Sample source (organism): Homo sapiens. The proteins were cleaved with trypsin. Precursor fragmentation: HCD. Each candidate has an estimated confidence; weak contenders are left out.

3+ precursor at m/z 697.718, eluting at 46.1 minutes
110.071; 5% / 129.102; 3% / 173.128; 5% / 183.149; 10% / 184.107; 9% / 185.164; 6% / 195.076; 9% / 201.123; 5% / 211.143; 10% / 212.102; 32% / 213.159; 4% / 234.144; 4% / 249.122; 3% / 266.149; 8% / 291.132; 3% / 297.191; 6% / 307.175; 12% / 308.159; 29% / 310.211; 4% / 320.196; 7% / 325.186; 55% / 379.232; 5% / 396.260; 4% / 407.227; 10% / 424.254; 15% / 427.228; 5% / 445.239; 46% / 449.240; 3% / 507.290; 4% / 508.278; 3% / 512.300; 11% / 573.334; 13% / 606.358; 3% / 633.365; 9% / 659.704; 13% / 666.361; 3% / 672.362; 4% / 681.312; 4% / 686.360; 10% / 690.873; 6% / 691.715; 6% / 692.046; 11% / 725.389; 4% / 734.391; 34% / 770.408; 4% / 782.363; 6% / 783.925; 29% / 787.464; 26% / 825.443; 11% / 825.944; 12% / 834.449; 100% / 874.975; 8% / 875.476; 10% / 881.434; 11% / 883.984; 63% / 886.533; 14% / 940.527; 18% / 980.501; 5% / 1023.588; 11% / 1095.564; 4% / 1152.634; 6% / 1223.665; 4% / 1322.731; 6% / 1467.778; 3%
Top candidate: NPLVTVSDLQ(+0.98)HVTLKPNSK (0.99)
PTMs: deamidation on Q10
Chemical formula: C92H155N25O30
Bond coverage: 15 of 18
Stretches of unproven order: T13-L14, P16-N17, S18-K19
Marked peaks:
110.071; 5% <H immonium> / 129.102; 3% <y1-H2O> / 173.128; 5% <VT-CO internal> / 183.149; 10% <PL-CO internal> / 184.107; 9% <a2> / 185.164; 6% <LV-CO internal> / 195.076; 9% <b2-NH3> / 201.123; 5% <VT internal> / 211.143; 10% <PL internal> / 212.102; 32% <b2> / 213.159; 4% <LV internal> / 234.144; 4% <y2> / 249.122; 3% <?> / 266.149; 8% <?> / 291.132; 3% <?> / 297.191; 6% <a3> / 307.175; 12% <b3-H2O> / 308.159; 29% <b3-NH3> / 310.211; 4% <PLV internal> / 320.196; 7% <?> / 325.186; 55% <b3> / 379.232; 5% <?> / 396.260; 4% <a4> / 407.227; 10% <b4-NH3> / 424.254; 15% <b4> / 427.228; 5% <y4-H2O> / 445.239; 46% <y4> / 449.240; 3% <?> / 507.290; 4% <b5-H2O> / 508.278; 3% <b5-NH3> / 512.300; 11% <y9²⁺> / 573.334; 13% <y5> / 606.358; 3% <b6-H2O> / 633.365; 9% <y11²⁺> / 659.704; 13% <y18³⁺> / 666.361; 3% <?> / 672.362; 4% <?> / 681.312; 4% <?> / 686.360; 10% <?> / 690.873; 6% <y12²⁺> / 691.715; 6% <p-H2O³⁺> / 692.046; 11% <p-NH3³⁺> / 725.389; 4% <y13-H2O²⁺> / 734.391; 34% <y13²⁺> / 770.408; 4% <?> / 782.363; 6% <?> / 783.925; 29% <y14²⁺> / 787.464; 26% <y7> / 825.443; 11% <y15-H2O²⁺> / 825.944; 12% <y15-NH3²⁺> / 834.449; 100% <y15²⁺> / 874.975; 8% <y16-H2O²⁺> / 875.476; 10% <y16-NH3²⁺> / 881.434; 11% <?> / 883.984; 63% <y16²⁺> / 886.533; 14% <y8> / 940.527; 18% <y17²⁺> / 980.501; 5% <?> / 1023.588; 11% <y9> / 1095.564; 4% <?> / 1152.634; 6% <y10> / 1223.665; 4% <?> / 1322.731; 6% <?> / 1467.778; 3% <y13>